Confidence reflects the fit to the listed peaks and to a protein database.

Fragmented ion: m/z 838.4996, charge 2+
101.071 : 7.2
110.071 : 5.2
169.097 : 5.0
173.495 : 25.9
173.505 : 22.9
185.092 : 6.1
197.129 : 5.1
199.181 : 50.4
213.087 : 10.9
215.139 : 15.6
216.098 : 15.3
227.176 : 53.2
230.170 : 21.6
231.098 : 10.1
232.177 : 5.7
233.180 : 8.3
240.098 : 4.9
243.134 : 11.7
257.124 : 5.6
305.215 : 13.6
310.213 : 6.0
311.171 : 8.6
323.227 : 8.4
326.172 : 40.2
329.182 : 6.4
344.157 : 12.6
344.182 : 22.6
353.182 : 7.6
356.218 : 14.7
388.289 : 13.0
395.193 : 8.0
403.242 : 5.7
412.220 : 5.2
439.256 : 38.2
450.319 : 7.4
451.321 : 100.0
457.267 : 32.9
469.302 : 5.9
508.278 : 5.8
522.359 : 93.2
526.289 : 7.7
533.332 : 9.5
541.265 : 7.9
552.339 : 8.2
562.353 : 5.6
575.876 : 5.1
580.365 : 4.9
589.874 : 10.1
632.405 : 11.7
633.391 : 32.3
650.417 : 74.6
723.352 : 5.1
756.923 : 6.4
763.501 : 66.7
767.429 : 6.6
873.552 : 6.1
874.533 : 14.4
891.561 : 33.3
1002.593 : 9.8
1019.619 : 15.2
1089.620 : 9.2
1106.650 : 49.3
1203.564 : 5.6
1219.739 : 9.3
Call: IIETLSQQLQAK[TMTpro] (0.99)
Chemical formula: C68[13C]7H131N17[15N]2O23; Calculated monoisotopic mass: 1674.9841 Da; Mass error: +0.3 ppm; Share of listed intensity explained: 78%; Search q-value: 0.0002; Protein: Prefoldin subunit 2 (Pfdn2, O70591); Residues: 100-111; Organism: Mus musculus
Interpreted peaks:
101.071 : 7.2 <Imm-Q>
110.071 : 5.2 <?>
169.097 : 5.0 <?>
173.495 : 25.9 <?>
173.505 : 22.9 <?>
185.092 : 6.1 <?>
197.129 : 5.1 <internal TL-18>
199.181 : 50.4 <a(2)>
213.087 : 10.9 <internal ET-18>
215.139 : 15.6 <internal TL>
216.098 : 15.3 <internal SQ>
227.176 : 53.2 <b(2)>
230.170 : 21.6 <?>
231.098 : 10.1 <internal ET>
232.177 : 5.7 <?>
233.180 : 8.3 <?>
240.098 : 4.9 <?>
243.134 : 11.7 <internal IE>
257.124 : 5.6 <internal QQ>
305.215 : 13.6 <whole tag>
310.213 : 6.0 <?>
311.171 : 8.6 <internal LSQ-18>
323.227 : 8.4 <?>
326.172 : 40.2 <internal IET-18>
329.182 : 6.4 <internal LSQ>
344.157 : 12.6 <internal SQQ>
344.182 : 22.6 <internal IET>
353.182 : 7.6 <?>
356.218 : 14.7 <b(3)>
388.289 : 13.0 <?>
395.193 : 8.0 <?>
403.242 : 5.7 <?>
412.220 : 5.2 <?>
439.256 : 38.2 <b(4)-18>
450.319 : 7.4 <?>
451.321 : 100.0 <y(1)>
457.267 : 32.9 <b(4)>
469.302 : 5.9 <?>
508.278 : 5.8 <?>
522.359 : 93.2 <y(2)>
526.289 : 7.7 <?>
533.332 : 9.5 <?>
541.265 : 7.9 <?>
552.339 : 8.2 <b(5)-18>
562.353 : 5.6 <?>
575.876 : 5.1 <?>
580.365 : 4.9 <?>
589.874 : 10.1 <?>
632.405 : 11.7 <y(3)-18>
633.391 : 32.3 <y(3)-17>
650.417 : 74.6 <y(3)>
723.352 : 5.1 <?>
756.923 : 6.4 <?>
763.501 : 66.7 <y(4)>
767.429 : 6.6 <b(7)-18>
873.552 : 6.1 <?>
874.533 : 14.4 <y(5)-17>
891.561 : 33.3 <y(5)>
1002.593 : 9.8 <y(6)-17>
1019.619 : 15.2 <y(6)>
1089.620 : 9.2 <y(7)-17>
1106.650 : 49.3 <y(7)>
1203.564 : 5.6 <?>
1219.739 : 9.3 <y(8)>

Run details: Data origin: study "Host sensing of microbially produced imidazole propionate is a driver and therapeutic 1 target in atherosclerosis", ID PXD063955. organism=Mus musculus. The digestion used trypsin. For these measurements the instrument was Orbitrap Fusion and fragmentation was done by HCD.